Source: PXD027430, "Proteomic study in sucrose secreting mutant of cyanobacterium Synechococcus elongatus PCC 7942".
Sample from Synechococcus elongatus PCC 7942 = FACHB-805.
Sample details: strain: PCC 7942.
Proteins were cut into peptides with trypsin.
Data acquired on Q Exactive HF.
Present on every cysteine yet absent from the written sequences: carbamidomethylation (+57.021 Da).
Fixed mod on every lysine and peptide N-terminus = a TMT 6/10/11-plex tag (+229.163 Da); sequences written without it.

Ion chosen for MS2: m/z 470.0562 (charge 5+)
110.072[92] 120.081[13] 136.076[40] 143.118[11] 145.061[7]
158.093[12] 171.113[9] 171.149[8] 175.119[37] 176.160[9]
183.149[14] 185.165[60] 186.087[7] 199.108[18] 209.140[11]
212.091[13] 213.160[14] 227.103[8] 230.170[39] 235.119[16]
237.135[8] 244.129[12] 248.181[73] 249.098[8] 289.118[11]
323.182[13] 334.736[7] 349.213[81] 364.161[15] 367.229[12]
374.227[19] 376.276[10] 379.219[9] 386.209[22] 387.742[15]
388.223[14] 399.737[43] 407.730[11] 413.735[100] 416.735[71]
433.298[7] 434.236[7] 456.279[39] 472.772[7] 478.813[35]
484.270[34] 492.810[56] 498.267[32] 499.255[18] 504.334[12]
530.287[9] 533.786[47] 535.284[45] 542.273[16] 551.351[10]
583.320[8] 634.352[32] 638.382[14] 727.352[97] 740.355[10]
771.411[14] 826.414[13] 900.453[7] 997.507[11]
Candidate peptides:
  HLASHGYAVALPEHVTTSAR 99%
Explained intensity: 39%; Bond coverage: 15 of 19; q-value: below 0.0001; Protein match: DUF1400 domain-containing protein (Synpcc7942_0391, Q31R96); Location: 258-277; Protein's organism: Synechococcus elongatus; Order not shown by the fragments: L2-A3, A10-L11, T17-A19
Peak annotations: imm. H (110.072); imm. Y (136.076); y1-NH3 (158.093); y1 (175.119); intact tag (230.170); int. PEH (364.161); b1 (367.229); b5-H2O++ (379.219); y7++ (386.209); b5++ (388.223); b6-H2O++ (407.730); b6++ (416.735); y4 (434.236); b7++ (498.267); y9++ (499.255); b8++ (533.786); y5 (535.284); b3 (551.351); b9++ (583.320); y6 (634.352); b4 (638.382); y7 (771.411); y8 (900.453); y9 (997.507)